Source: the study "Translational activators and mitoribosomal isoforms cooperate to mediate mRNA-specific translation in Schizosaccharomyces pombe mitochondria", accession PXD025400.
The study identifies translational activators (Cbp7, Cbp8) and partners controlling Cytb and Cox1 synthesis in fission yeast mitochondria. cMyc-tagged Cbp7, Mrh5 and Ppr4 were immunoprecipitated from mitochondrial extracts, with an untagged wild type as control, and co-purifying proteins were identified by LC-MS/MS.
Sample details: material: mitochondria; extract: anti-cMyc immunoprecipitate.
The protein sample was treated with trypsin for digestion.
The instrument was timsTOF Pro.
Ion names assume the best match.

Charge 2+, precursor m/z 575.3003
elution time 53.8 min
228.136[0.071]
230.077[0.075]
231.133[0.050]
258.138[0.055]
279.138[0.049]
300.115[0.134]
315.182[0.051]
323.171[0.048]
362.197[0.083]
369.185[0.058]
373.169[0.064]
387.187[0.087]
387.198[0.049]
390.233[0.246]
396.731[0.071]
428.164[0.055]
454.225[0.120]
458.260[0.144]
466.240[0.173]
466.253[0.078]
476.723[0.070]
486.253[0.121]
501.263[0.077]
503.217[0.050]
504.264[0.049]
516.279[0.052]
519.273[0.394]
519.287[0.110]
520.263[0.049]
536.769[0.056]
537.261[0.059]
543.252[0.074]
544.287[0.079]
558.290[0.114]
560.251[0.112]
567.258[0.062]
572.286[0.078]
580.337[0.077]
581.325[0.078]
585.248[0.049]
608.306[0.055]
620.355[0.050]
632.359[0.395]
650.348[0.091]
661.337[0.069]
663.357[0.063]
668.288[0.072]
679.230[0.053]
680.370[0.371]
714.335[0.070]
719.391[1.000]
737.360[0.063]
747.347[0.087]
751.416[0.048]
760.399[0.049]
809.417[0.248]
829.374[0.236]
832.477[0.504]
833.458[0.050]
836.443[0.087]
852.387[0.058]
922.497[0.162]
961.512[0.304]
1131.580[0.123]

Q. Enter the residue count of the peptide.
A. 11 residues long.

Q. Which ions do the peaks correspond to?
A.
mz,ion
390.233,y4
519.273,y5
632.359,y6
719.391,y7
832.477,y8
961.512,y9
501.263,y5-H2O
300.115,b3-H2O
373.169,int. EGVS
387.187,int. SLEG

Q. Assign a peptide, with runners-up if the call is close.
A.
1. TSELSLEGVSK [99%]